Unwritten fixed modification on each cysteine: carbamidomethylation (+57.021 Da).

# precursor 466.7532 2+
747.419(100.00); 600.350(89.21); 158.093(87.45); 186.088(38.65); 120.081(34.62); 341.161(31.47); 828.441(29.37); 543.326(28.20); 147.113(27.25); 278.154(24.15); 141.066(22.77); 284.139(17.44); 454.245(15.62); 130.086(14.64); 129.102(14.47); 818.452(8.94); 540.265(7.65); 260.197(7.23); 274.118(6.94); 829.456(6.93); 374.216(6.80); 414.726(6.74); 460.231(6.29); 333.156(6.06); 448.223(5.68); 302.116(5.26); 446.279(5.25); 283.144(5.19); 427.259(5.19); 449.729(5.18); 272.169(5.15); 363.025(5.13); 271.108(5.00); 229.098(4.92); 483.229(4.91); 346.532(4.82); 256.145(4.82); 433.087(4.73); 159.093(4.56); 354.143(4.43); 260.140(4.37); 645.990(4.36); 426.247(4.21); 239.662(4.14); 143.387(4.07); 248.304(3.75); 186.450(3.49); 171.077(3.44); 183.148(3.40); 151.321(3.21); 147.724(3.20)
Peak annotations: {"747.419": "y6", "600.350": "y5", "158.093": "a2", "186.088": "b2", "120.081": "imm. F", "341.161": "int. GPW", "543.326": "y4", "147.113": "y1", "284.139": "int. PW", "454.245": "int. GPWL", "130.086": "y1-17", "129.102": "y1-18", "818.452": "y7", "260.197": "y2", "374.216": "y6^2", "333.156": "b3", "446.279": "y3", "272.169": "y4^2", "256.145": "int. PW-28", "159.093": "imm. W"}
Proposed peptide: NAFGPWLK
Reliability: 99%
Lower-ranked matches: none close
Mods: none
Chemical formula: C46H65N11O10
Calculated mass: 931.4916 Da
Error: +0.3 ppm
Bond coverage: 7 of 7
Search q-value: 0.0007
Protein's organism: Trichoplusia ni
Order taken from the database: none

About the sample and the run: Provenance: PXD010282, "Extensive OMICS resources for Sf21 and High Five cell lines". Species in the dataset: Spodoptera frugiperda and Trichoplusia ni. Conditions of this sample: strain: High Five; material: cells; extract: tryptic peptides, high pH reversed-phase prefractionated; method: MaxQuant Andromeda peak list, HCD FTMS. Proteolytic enzyme: trypsin. Peaks come from MaxQuant's processed lists, in which most multiply charged fragments are given as 1+.